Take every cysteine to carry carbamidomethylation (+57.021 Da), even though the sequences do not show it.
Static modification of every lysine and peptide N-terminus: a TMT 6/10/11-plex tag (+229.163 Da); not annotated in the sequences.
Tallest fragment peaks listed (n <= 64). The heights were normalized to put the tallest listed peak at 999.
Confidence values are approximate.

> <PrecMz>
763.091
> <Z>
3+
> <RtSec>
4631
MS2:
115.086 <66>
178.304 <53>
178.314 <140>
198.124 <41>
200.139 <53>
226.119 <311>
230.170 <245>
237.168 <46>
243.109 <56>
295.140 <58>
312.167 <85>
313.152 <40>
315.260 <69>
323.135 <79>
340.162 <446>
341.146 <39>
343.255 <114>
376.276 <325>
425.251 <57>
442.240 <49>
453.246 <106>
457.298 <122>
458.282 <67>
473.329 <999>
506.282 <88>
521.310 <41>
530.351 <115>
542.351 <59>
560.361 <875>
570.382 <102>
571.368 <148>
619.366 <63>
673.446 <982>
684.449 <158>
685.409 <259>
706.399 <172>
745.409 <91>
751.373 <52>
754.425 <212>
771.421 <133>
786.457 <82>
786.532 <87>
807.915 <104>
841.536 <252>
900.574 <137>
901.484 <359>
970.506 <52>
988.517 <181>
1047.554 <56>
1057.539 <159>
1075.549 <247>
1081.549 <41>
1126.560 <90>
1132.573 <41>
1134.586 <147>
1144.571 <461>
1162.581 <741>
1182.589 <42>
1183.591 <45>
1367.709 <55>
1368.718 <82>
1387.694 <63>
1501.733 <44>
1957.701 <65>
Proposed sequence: LNIDTDSSSPQNIISPK (99%)
Mods: only the fixed ones
Monoisotopic mass: 2286.2473 Da
Share of listed intensity explained: 74%
Bonds covered: 15 of 16
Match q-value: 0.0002
Measured neutral mass: 2286.251 Da
Residues whose order the peaks leave open: P10-Q11
Annotation: 198.124 (int(PQ-CO)), 226.119 (int(PQ)), 230.170 (tag ion), 237.168 (y2^2+), 243.109 (int(QN)), 295.140 (int(SPQ-H2O)), 313.152 (int(SPQ)), 315.260 (a1), 340.162 (int(PQN)), 343.255 (b1), 376.276 (y1), 453.246 (int(PQNI)), 457.298 (b2), 473.329 (y2), 542.351 (y3-H2O), 560.361 (y3), 570.382 (b3), 673.446 (y4), 685.409 (b4), 786.457 (b5), 786.532 (y5), 900.574 (y6), 901.484 (b6), 970.506 (b7-H2O), 988.517 (b7), 1047.554 (a8), 1057.539 (b8-H2O), 1075.549 (b8), 1134.586 (a9), 1144.571 (b9-H2O), 1162.581 (b9), 1387.694 (b11), 1501.733 (b12)
Another precursor seems to contribute: EVLIPITPGK (2+), giving 458.282 (b2), 530.351 (y3), 571.368 (b3), 684.449 (b4), 841.536 (y6)

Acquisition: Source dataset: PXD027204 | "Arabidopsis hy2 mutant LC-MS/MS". Sample from Arabidopsis thaliana. Recorded for this sample: strain: Col-4; material: seedlings; genotype: wild type; medium: half-strength Murashige and Skoog, 1% sucrose, agar; fraction: 5. Proteolysis: trypsin. Instrument: Orbitrap Fusion Lumos (fragmentation by HCD).